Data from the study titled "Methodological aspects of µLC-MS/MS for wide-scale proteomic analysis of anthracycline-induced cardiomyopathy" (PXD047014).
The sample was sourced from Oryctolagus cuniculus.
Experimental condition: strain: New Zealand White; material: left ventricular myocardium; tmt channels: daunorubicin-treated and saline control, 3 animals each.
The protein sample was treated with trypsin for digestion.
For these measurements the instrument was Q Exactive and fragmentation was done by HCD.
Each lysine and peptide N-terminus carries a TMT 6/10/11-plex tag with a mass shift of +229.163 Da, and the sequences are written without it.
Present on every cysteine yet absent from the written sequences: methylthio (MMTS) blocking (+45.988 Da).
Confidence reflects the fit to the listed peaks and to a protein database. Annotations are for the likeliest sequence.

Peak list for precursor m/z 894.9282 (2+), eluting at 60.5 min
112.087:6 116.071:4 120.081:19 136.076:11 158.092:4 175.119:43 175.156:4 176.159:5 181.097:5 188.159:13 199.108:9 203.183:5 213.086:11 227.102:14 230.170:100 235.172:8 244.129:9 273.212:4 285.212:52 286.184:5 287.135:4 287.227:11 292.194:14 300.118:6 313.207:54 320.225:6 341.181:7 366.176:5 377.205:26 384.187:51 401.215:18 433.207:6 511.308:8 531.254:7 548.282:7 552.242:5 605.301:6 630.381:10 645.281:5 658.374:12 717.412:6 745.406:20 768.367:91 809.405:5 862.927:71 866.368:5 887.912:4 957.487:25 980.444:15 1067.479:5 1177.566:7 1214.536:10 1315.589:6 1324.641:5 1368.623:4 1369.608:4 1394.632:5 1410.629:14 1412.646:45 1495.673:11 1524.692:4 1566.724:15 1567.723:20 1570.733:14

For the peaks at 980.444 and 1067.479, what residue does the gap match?
The observed gap, 87.035, agrees with the residue mass of serine (S), 87.032.

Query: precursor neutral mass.
(m/z − 1.00728) × 2 = 1787.842 Da.

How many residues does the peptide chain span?
Length: 13 residues.

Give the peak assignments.
175.119 is y1+, 401.215 is y3+, 548.282 is y4+, 605.301 is y5+, 768.367 is y6+, 980.444 is y8+, 1067.479 is y9+, 1214.536 is y10+, 1315.589 is y11+, 1412.646 is y12+, 377.205 is b1+, 809.405 is b5+, 158.092 is y1-NH3+, 287.135 is y2-NH3+, 384.187 is y3-NH3+, 531.254 is y4-NH3+, 866.368 is y7-NH3+, 1394.632 is y12-H2O+, 511.308 is b3-CH4SO+, 658.374 is b4-CH4SO+, 745.406 is b5-CH4SO+, 957.487 is b7-CH4SO+, 1177.566 is b9-CH4SO+, 1324.641 is b10-CH4SO+, 862.927 is precursor-CH4SO++, 300.118 is internal SPD, 433.207 is internal PTFS, 112.087 is imm(R-NH3), 120.081 is imm(F), 136.076 is imm(Y), 230.170 is whole tag

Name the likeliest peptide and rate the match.
M(ox)PTFSPDYGFPER
Posterior probability: 0.99